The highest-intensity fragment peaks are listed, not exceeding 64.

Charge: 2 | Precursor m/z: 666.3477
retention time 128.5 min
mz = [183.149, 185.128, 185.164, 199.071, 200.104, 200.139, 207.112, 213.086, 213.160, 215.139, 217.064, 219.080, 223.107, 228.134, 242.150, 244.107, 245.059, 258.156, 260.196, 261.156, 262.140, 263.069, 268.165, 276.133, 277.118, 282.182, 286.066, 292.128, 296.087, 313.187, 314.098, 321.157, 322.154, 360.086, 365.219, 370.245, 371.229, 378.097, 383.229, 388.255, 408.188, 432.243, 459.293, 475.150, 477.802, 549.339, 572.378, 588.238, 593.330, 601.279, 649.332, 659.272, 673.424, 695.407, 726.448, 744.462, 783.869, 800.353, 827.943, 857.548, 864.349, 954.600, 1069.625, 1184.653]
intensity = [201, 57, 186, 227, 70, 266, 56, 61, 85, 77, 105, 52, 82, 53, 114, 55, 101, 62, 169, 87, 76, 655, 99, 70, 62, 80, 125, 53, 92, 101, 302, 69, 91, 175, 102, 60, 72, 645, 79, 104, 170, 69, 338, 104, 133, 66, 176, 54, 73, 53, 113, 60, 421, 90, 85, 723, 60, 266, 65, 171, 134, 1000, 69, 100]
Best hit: M(+15.99)DDPIATIAQLK 99%
Calculated mass: 1330.6803 Da; Share of listed intensity explained: 67%; Bond coverage: 10 of 11; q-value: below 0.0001; Protein's organism: Chlorobaculum tepidum; Observed mass: 1330.681 Da; Order not shown by the fragments: L11-K12
Labelled peaks: 954.60: y9, 744.46: y7, 263.07: b2, 378.10: b3, 673.42: y6, 459.29: y4, 314.10: b3-CH4SO, 199.07: b2-CH4SO, 572.38: y5, 360.09: b3-H2O, 857.55: y8, 260.20: y2, 477.80: y9++, 242.15: int QL, 388.26: y3, 475.15: b4, 245.06: b2-H2O, 313.19: int IAQ, 1184.65: y11, 726.45: y7-H2O, 282.18: int PIA, 383.23: int PIAT, 215.14: int TI, 371.23: y3-NH3, 200.10: int AQ, 1069.63: y10, 213.09: int DP, 370.25: y3-H2O, 659.27: b6, 185.13: int IA, 588.24: b5

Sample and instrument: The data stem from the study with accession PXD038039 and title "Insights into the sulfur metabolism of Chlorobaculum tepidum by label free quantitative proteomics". Organism of origin: Chlorobaculum tepidum TLS. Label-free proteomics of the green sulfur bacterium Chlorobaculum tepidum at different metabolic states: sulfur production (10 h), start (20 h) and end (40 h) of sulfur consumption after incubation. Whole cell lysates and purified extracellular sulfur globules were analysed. Conditions of this sample: material: whole cell lysate; time: 40 hours post incubation. Protein digestion was performed with trypsin. Fragmentation method: HCD.